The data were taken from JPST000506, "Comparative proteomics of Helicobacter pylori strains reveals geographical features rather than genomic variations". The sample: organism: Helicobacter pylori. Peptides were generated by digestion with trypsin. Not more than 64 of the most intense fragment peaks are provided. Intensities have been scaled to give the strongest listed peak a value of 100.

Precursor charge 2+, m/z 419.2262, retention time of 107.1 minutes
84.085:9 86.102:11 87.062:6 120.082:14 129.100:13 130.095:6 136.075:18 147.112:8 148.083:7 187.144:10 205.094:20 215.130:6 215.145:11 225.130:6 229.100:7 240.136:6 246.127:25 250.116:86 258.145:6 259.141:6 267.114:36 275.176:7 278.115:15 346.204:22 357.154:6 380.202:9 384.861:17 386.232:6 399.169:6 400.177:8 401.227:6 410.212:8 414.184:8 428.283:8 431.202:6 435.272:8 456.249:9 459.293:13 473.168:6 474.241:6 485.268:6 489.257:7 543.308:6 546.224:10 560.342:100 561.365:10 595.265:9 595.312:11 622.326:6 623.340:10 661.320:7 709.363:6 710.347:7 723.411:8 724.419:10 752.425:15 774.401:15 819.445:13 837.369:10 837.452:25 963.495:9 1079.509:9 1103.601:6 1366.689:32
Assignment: (cam)-GYTLAQK
Match probability: 0.80
Also possible: another sequence or form (confidence 0.20)
Interpreted peaks:
* 136.075 = immonium Y
* 147.112 = y1
* 250.116 = a2
* 258.145 = y2-17
* 275.176 = y2
* 278.115 = b2
* 346.204 = y3
* 459.293 = y4
* 474.241 = b4-18
* 543.308 = y5-17
* 560.342 = y5
* 723.411 = y6
* 837.452 = parent